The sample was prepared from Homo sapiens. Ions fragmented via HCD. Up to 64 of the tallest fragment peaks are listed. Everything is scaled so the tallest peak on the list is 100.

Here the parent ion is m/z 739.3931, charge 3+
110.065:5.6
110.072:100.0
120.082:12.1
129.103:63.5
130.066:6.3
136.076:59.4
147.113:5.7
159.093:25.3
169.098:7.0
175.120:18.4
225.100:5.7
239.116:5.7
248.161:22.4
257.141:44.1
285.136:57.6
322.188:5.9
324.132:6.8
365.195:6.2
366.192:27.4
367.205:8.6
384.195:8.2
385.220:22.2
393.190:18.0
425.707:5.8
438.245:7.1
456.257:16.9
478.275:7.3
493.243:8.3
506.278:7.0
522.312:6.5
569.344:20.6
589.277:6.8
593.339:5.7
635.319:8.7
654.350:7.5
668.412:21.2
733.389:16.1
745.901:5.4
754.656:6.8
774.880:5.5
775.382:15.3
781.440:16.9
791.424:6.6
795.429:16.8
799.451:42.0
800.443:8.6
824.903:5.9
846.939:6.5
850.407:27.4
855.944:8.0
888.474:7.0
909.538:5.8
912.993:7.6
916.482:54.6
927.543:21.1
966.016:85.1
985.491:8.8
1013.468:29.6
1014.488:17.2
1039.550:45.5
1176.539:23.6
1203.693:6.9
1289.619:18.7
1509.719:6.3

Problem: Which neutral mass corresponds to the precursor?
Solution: 2215.157 Da = 3 × (m/z − 1.00728).

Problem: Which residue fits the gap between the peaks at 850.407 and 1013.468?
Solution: A gap of 163.061 fits tyrosine (Y), residue mass 163.063.

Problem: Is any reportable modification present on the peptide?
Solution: Negative.

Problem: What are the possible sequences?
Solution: PASHLESAGYYLKMVIAHTK, very strong

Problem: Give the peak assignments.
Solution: 110.072: imm(H); 129.103: y1-H2O; 136.076: imm(Y); 147.113: y1; 169.098: b2; 225.100: SH internal; 239.116: HT internal; 248.161: y2; 322.188: IAH internal; 365.195: a4; 367.205: y3-H2O; 385.220: y3; 393.190: b4; 425.707: b9^2; 438.245: y4-H2O; 456.257: y4; 478.275: a5; 506.278: b5; 569.344: y5; 593.339: y10-H2O^2; 635.319: b6; 654.350: y17^3; 668.412: y6; 733.389: p-H2O^3; 774.880: b14^2; 775.382: b8-H2O; 781.440: y7-H2O; 791.424: y14^2; 799.451: y7; 846.939: y15-H2O^2; 850.407: b9; 855.944: y15^2; 909.538: y8-H2O; 916.482: b17^2; 927.543: y8; 1013.468: b10; 1176.539: b11; 1203.693: y10; 1289.619: b12